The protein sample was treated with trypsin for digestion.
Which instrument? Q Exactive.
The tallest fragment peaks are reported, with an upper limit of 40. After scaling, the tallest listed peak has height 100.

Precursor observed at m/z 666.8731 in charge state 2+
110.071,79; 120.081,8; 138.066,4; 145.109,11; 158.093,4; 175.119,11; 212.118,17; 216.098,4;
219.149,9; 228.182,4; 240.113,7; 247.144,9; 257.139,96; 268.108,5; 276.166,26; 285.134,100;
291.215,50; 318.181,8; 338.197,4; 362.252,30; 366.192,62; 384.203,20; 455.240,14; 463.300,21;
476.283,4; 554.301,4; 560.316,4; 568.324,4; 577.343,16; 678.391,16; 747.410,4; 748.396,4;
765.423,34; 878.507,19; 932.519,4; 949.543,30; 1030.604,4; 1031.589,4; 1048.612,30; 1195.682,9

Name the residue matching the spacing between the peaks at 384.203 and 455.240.
The gap comes to 71.037. The residue that fits is alanine (A), residue mass 71.037.

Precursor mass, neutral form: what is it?
Mass (neutral) 1331.732 Da, computed as (m/z − 1.00728) × 2.

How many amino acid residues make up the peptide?
11 residues.

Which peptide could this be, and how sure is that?
HFVALSTNTAK(+144.10) (prob. 99%)

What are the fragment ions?
291.215 (y1) | 362.252 (y2) | 463.300 (y3) | 577.343 (y4) | 678.391 (y5) | 765.423 (y6) | 878.507 (y7) | 949.543 (y8) | 1048.612 (y9) | 1195.682 (y10) | 285.134 (b2) | 384.203 (b3) | 455.240 (b4) | 568.324 (b5) | 560.316 (y4-NH3) | 747.410 (y6-H2O) | 748.396 (y6-NH3) | 932.519 (y8-NH3) | 1030.604 (y9-H2O) | 1031.589 (y9-NH3) | 366.192 (b3-H2O) | 257.139 (a2) | 216.098 (int(TN)) | 219.149 (int(FV-CO)) | 247.144 (int(FV)) | 318.181 (int(FVA)) | 110.071 (imm H) | 120.081 (imm F) | 145.109 (cleaved tag)

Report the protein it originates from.
Glucose-6-phosphate isomerase (Gpi, P06745), residues 242 to 252 (not unique: other genes encoding it, 1).

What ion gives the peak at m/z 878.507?
m/z 878.507: y7, the last 7 residues (LSTNTAK), charge 1+.

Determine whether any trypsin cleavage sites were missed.
No.

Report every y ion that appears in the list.
y1, y2, y3, y4, y5, y6, y7, y8, y9 and y10.